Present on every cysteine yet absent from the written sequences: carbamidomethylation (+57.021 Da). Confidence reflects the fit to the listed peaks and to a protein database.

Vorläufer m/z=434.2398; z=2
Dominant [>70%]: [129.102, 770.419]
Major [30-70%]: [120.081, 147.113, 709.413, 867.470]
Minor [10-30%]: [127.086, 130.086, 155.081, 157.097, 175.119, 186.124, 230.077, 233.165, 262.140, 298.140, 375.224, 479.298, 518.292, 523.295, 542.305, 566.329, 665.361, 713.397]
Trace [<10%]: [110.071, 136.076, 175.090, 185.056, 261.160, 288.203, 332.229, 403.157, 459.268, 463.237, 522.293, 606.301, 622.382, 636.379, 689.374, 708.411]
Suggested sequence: PGFSFGKK
Match probability: 99%
PTMs: none
Molecular formula: C42H62N10O10
Calculated monoisotopic mass: 866.4650 Da
Intensity explained: 57%
Cleavages seen: 6 of 7
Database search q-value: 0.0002
Residues the ladder does not order: G6-K7
Assigned peaks: {"147.11": "y1", "332.23": "y3", "479.30": "y4", "566.33": "y5", "713.40": "y6", "770.42": "y7", "155.08": "b2", "129.10": "y1-H2O", "130.09": "y1-NH3", "127.09": "a2", "867.47": "parent", "120.08": "F immonium"}

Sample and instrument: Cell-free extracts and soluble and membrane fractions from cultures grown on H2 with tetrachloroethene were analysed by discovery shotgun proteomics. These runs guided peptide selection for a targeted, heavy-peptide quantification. Proteins were proteolysed with trypsin. Instrument of acquisition: Orbitrap Exploris 480.